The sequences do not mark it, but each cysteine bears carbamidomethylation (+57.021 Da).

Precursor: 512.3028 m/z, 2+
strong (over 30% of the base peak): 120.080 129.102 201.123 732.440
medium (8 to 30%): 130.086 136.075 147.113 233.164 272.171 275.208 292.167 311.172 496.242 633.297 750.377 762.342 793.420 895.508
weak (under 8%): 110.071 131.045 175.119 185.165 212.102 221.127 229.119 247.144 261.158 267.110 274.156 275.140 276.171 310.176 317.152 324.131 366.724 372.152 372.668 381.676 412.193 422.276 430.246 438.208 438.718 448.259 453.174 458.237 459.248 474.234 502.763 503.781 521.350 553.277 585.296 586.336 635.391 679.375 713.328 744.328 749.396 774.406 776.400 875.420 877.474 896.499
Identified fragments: 147.11 [y1 +K], 275.21 [y2 +K], 422.28 [y3 +F], 521.35 [y4 +V], 635.39 [y5 +N], 732.44 [y6 +P], 366.72 [y6++], 895.51 [y7 +Y], 448.26 [y7++], 292.17 [b2 +KY], 749.40 [b6], 129.10 [y1-H2O], 130.09 [y1-NH3], 274.16 [b2-H2O], 275.14 [b2-NH3], 585.30 [b5-NH3], 430.25 [b7-H2O++], 503.78 [precursor-NH3++], 311.17 [internal PNV], 458.24 [internal PNVF], 474.23 [internal YPNV], 586.34 [internal PNVFK], 120.08 [imm F], 136.08 [imm Y]
Assignment: KYPNVFKK (confidence 0.99)
Modifications: none | Elemental formula: C50H78N12O11 | Calculated mass: 1022.5913 Da | Precursor mass error: -0.2 ppm | Share of listed intensity explained: 55% | Source protein: S-adenosylhomocysteine hydrolase-like protein 1 (AHCYL1, O43865) | Residues: 240-247 | Species: Homo sapiens | Precursor neutral mass: 1022.591 Da | Order not fixed by the main ion series: none
Another precursor seems to contribute: FLEHGEYK (2+), giving 261.16 [b2], 310.18 [y2], 496.24 [y4], 633.30 [y5], 713.33 [b6], 762.34 [y6]

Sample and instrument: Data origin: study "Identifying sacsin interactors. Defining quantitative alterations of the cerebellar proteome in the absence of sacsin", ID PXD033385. Species listed for the study: Homo sapiens and Mus musculus. Experimental condition: strain: C57BL/6; material: cerebellum; genotype: wild type; extract: whole tissue lysate (8 M urea); method: Orbitrap Exploris 480. Digestion protease: trypsin. Fragmentation: HCD.